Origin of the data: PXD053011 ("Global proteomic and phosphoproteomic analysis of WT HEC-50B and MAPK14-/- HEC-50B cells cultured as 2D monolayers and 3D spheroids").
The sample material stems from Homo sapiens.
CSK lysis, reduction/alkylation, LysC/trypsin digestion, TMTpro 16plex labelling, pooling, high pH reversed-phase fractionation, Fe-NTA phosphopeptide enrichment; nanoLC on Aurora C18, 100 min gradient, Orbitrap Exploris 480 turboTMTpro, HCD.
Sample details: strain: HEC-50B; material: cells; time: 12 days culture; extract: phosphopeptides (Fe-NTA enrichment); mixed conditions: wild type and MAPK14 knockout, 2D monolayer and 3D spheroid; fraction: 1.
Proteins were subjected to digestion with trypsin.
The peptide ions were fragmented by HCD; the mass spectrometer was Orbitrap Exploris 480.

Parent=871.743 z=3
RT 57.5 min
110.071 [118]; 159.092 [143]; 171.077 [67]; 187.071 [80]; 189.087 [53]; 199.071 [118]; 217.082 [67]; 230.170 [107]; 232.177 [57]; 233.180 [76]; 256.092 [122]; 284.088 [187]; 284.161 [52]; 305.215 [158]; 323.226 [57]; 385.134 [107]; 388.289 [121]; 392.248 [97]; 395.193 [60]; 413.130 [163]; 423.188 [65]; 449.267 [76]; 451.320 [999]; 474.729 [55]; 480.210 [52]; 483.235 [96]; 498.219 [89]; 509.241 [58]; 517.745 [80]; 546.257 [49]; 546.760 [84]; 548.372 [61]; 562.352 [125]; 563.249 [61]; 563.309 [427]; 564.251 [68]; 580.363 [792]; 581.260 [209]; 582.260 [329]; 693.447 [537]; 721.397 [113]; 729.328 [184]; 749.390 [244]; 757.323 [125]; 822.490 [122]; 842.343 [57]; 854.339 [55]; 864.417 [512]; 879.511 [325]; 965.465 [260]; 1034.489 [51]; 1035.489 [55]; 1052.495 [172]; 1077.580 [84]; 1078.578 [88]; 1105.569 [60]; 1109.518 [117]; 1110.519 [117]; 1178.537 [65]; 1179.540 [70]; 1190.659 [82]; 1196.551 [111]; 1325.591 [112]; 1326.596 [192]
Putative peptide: [+304.2071]-SGNWDTSGSELS[+79.9663]EGELEK[+304.2071] 99%
Modifications: a TMTpro tag on the N-terminus, phosphorylation on S12 and a TMTpro tag on K18; Monoisotopic mass: 2612.2140 Da; Share of listed intensity explained: 66%; Bond coverage: 15 of 17; Species: Homo sapiens; Measured neutral mass: 2612.207 Da
Peak annotations:
451.320,y1+
580.363,y2+
693.447,y3+
864.417,b5+
563.309,b3+
879.511,y5+
965.465,b6+
749.390,b4+
1052.495,b7+
305.215,cleaved tag
159.092,imm. W
562.352,y2-H2O+
822.490,y4+
199.071,int. DT-H2O
1110.519,b8+ isotope
1109.518,b8+
721.397,a4+
1325.591,b10+
1196.551,b9+
392.248,b1+
1078.578,y7-H3PO4+ isotope
1077.580,y7-H3PO4+
1190.659,y8-H3PO4+
187.071,int. EG
449.267,b2+
1179.540,b9-H2O+ isotope
171.077,int. TS-H2O
217.082,int. DT
1178.537,b9-H2O+
1035.489,b7-H2O+ isotope
189.087,int. TS
1034.489,b7-H2O+